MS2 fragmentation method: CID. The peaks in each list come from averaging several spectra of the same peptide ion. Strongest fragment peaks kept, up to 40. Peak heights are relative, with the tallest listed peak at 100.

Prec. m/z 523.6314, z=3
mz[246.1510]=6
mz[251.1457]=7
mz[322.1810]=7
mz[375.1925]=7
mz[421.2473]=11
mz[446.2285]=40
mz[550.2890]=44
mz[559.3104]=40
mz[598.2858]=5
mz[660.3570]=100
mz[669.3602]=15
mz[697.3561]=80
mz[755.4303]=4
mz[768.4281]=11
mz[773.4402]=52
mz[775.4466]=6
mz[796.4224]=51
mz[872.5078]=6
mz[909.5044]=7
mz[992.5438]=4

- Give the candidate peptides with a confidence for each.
  HLAVEFVITLAEAR
Confidence in the match: confident

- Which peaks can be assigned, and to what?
  246.1510 = y2, 375.1925 = y3, 446.2285 = y4, 559.3104 = y5, 660.3570 = y6, 773.4402 = y7, 872.5078 = y8, 251.1457 = b2, 322.1810 = b3, 421.2473 = b4, 550.2890 = b5, 697.3561 = b6, 796.4224 = b7, 909.5044 = b8, 755.4303 = y7-H2O, 992.5438 = b9-H2O, 669.3602 = a6, 768.4281 = a7

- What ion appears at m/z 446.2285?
  m/z: 446.2285 | Ion: y4 | Description: the last 4 residues (AEAR), charge 1+

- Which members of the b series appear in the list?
  b2, b3, b4, b5, b6, b7 and b8.